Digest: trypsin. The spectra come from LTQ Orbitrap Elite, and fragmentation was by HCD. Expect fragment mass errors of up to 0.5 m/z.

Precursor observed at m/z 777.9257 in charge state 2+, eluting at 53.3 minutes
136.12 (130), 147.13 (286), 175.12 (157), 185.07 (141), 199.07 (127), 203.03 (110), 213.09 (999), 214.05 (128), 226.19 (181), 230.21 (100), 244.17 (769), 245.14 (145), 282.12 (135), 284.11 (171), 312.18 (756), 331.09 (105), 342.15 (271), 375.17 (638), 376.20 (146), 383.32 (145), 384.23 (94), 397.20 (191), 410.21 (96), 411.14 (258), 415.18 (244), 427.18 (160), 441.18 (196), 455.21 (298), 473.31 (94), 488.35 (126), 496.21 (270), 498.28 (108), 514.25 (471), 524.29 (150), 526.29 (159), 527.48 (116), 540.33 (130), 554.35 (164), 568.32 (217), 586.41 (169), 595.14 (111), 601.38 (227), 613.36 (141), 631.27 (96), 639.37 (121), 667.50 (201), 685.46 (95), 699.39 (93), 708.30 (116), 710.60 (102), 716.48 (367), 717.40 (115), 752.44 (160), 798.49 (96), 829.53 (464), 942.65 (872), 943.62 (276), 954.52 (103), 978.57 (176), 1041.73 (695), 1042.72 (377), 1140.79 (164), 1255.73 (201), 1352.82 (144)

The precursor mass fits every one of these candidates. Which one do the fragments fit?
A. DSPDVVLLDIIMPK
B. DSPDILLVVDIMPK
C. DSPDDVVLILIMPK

A, that is, DSPDVVLLDIIMPK.

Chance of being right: 99%
Peak annotations: 147.13 (y1); 175.12 (a2); 185.07 (b2-H2O); 203.03 (b2); 226.19 (y2-H2O); 244.17 (y2); 282.12 (b3-H2O); 375.17 (y3); 376.20 (y3 13C); 397.20 (b4-H2O); 415.18 (b4); 488.35 (y4); 496.21 (b5-H2O); 514.25 (b5); 601.38 (y5); 613.36 (b6); 699.39 (y6-NH3); 708.30 (b7-H2O); 716.48 (y6); 717.40 (y6 13C); 829.53 (y7); 942.65 (y8); 943.62 (y8 13C); 954.52 (b9); 1041.73 (y9); 1042.72 (y9 13C); 1140.79 (y10); 1255.73 (y11); 1352.82 (y12)